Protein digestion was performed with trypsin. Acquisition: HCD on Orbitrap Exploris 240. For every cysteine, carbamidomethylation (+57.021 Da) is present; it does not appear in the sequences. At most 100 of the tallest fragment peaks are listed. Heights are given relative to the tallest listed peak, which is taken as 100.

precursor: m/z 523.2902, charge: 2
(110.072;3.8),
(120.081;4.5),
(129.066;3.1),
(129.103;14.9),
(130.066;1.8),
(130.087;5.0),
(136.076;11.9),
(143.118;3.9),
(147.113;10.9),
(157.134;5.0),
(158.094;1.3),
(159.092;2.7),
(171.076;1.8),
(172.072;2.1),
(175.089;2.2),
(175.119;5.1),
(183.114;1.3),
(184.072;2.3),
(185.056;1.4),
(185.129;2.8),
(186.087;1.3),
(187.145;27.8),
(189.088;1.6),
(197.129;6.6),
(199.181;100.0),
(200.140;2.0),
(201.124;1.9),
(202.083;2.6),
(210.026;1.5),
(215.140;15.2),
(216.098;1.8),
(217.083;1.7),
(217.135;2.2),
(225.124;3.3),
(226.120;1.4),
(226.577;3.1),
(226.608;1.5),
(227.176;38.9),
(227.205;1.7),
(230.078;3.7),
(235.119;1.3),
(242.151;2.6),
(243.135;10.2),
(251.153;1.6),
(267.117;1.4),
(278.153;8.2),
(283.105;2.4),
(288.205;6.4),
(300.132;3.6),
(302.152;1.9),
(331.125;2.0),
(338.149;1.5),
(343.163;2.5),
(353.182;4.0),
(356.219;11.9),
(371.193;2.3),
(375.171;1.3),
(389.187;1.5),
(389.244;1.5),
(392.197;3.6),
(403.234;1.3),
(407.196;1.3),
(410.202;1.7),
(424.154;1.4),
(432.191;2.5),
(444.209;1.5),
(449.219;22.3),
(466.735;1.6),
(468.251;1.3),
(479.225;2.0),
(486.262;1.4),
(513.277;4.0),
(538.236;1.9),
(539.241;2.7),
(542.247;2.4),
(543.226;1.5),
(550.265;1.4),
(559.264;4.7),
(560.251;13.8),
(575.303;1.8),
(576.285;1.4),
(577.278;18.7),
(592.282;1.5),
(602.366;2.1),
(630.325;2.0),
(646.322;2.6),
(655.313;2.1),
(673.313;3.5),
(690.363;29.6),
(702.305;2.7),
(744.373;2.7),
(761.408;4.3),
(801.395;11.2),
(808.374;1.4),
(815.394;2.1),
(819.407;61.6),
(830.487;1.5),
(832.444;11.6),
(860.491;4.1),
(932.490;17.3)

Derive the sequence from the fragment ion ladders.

From precursor m/z 523.2902 and charge 2+, the neutral mass comes to 1044.566 Da.

y ions read from the C-terminal end; the starting point is water plus a proton (19.018):
y1 147.113: +128.095 = K
y2 278.153: +131.040 = M
y3 392.197: +114.044 = N
y4 449.219: +57.022 = G
y5 577.278: +128.059 = Q
y6 690.363: +113.085 = L/I
y7 819.407: +129.044 = E
y8 932.490: +113.083 = L/I
From the end of the y ladder to the whole peptide (MH+): 113.08 = L/I

The b ladder begins at 1.007 (a proton) and is read from the N-terminus:
b2 227.176: +226.169 = possibly L/I + L/I
b3 356.219: +129.043 = E

Calculated mass 1044.564 Da; matched peptide LLEIQGNMK. Telling L from I takes more than these masses.

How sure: 99%
Explained peaks:
ion	m/z
y1-18	129.10
y1-17	130.09
y1	147.11
int(QG-28)	158.09
int(GN)	172.07
int(QG)	186.09
a2	199.18
int(LE-28)	215.14
int(LE-18)	225.12
b2	227.18
int(IQ)	242.15
int(LE)	243.14
y2	278.15
int(QGN)	300.13
int(EIQ-18)	353.18
b3	356.22
int(EIQ)	371.19
y3-17	375.17
y3	392.20
y7^2	410.20
y4-17	432.19
y4	449.22
y5-17	560.25
y5	577.28
y6	690.36
y7-18	801.40
y7	819.41
y8	932.49